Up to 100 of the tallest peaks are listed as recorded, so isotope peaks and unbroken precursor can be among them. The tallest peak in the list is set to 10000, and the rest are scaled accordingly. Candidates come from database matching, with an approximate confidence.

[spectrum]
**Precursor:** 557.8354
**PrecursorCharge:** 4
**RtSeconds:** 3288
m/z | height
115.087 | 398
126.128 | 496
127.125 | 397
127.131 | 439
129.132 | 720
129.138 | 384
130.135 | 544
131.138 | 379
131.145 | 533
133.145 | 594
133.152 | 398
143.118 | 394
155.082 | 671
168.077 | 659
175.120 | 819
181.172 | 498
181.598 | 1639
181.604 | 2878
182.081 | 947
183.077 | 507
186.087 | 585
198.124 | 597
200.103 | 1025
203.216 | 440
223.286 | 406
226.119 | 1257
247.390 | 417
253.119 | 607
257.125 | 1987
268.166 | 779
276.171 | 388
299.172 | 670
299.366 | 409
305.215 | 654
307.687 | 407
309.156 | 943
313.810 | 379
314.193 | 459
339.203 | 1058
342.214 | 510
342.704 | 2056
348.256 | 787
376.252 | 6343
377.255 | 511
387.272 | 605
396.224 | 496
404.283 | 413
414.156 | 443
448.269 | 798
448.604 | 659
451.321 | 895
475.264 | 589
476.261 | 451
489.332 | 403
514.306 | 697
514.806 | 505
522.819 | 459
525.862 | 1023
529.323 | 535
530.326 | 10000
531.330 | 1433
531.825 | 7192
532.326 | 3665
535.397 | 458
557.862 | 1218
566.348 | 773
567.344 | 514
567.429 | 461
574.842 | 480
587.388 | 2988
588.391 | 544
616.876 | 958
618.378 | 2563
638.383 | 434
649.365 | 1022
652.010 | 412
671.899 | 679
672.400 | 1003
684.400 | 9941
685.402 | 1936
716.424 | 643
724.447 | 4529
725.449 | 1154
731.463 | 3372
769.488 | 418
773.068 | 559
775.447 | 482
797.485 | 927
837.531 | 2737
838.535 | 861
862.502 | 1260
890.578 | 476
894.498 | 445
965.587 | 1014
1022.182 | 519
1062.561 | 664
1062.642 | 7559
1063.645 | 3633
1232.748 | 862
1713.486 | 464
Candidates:
1) (tmtpro)-APGPGLAQGLPQLHSLVLR - 99%
Modified residues: a TMTpro tag on the N-terminus
Monoisotopic mass: 2227.3126 Da
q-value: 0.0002
Protein's organism: Mus musculus
Stretches of unproven order: P2-G3, P4-G5, A7-Q8, G9-L10, S15-L16, V17-L18
Assignments:
| m/z | ion |
|---|---|
| 530.326 | b3 |
| 684.400 | b5 |
| 1062.642 | y9 |
| 531.825 | y9++ |
| 376.252 | b1 |
| 724.447 | y6 |
| 532.326 | y9++ iso1 |
| 1063.645 | y9 iso1 |
| 587.388 | y5 |
| 837.531 | y7 |
| 257.125 | int(AQG) |
| 685.402 | b5 iso1 |
| 531.330 | b3 iso1 |
| 226.119 | int(PQ) |
| 725.449 | y6 iso1 |
| 339.203 | int(LPQ) |
| 200.103 | int(AQ) |
| 965.587 | y8 |
| 672.400 | y12-NH3++ |
| 616.876 | y11++ |
| 309.156 | int(PGPG) |
| 797.485 | b6 |
| 1232.748 | y11 |
| 838.535 | y7 iso1 |
| 175.120 | y1 |
| 348.256 | a1 |
| 268.166 | int(PGL) |
| 129.132 | reporter ion |
| 671.899 | y12-H2O++ |
| 155.082 | int(PG) |
| 299.172 | int(QGL) |
| 305.215 | intact tag |
| 716.424 | y13++ |
| 387.272 | y3 |
| 198.124 | int(PQ-CO) |
| 133.145 | reporter ion |
| 186.087 | int(QG) |
| 130.135 | reporter ion |
| 588.391 | y5 iso1 |
| 131.145 | reporter ion |
| 377.255 | b1 iso1 |
| 126.128 | reporter ion |
| 396.224 | int(QGLP) |
| 522.819 | y9-H2O++ |
| 476.261 | int(PQLH) |
| 127.131 | reporter ion |
| 769.488 | a6 |
| 133.152 | reporter ion |
| 127.125 | reporter ion |
| 129.138 | reporter ion |
| 131.138 | reporter ion |

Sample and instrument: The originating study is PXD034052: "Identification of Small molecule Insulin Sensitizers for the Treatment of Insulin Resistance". Species sampled: Mus musculus. Sample conditions: multiplex: pooled TMTpro-16plex channels of mixed experimental conditions. Protease: trypsin. Fragment spectra were generated by HCD and measured on Orbitrap Eclipse.